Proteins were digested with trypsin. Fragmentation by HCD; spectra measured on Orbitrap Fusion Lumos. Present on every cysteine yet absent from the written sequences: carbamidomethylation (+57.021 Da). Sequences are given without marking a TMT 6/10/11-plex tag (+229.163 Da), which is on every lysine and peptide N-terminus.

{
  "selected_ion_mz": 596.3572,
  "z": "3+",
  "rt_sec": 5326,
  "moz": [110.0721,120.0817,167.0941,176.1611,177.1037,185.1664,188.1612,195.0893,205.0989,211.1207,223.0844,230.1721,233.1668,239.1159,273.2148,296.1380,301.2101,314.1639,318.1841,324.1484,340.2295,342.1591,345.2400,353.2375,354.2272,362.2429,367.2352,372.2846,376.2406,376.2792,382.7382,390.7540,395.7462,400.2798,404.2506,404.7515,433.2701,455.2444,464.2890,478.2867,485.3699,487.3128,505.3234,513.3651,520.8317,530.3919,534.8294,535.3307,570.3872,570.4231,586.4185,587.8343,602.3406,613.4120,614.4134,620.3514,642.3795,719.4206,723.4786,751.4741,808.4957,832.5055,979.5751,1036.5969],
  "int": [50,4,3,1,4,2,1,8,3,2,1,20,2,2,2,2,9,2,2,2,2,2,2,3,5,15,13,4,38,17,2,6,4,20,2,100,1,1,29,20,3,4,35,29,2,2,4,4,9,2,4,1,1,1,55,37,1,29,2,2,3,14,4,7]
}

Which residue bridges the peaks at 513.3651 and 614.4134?
The separation is 101.0483, consistent with threonine (T) at residue mass 101.0477.

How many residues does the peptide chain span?
Residue count: 12.

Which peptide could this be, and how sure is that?
AVLTHGFLVDEK
Confidence in the match: confident, 99%

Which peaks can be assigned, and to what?
y1 376.2792, y2 505.3234, y3 620.3514, y4 719.4206, y5 832.5055, y6 979.5751, y7 1036.5969, b1 301.2101, b2 400.2798, b3 513.3651, b4 614.4134, b5 751.4741, b5^2 376.2406, b6 808.4957, b6^2 404.7515, b7^2 478.2867, b8^2 534.8294, y2-18 487.3128, y3-18 602.3406, b5-18^2 367.2352, b6-18^2 395.7462, a1 273.2148, a2 372.2846, a3 485.3699, a4 586.4185, a5 723.4786, int HG-28 167.0941, int GF-28 177.1037, int HG 195.0893, int GF 205.0989, int TH-28 211.1207, int TH 239.1159, int THG 296.1380, int GFL 318.1841, int HGF 342.1591, int HGFL 455.2444, immonium H 110.0721, immonium F 120.0817, cleaved tag 230.1721, b8^2+i 535.3307

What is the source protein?
Isoleucine--tRNA ligase (ileS, B8FT35), residues 580 to 591.

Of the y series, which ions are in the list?
y1, y2, y3, y4, y5, y6 and y7.

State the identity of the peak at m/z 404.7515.
What appears at m/z 404.7515 is b6^2, namely the first 6 residues (AVLTHG), charge 2+.

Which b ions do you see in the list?
b1, b2, b3, b4, b5, b6, b7 and b8.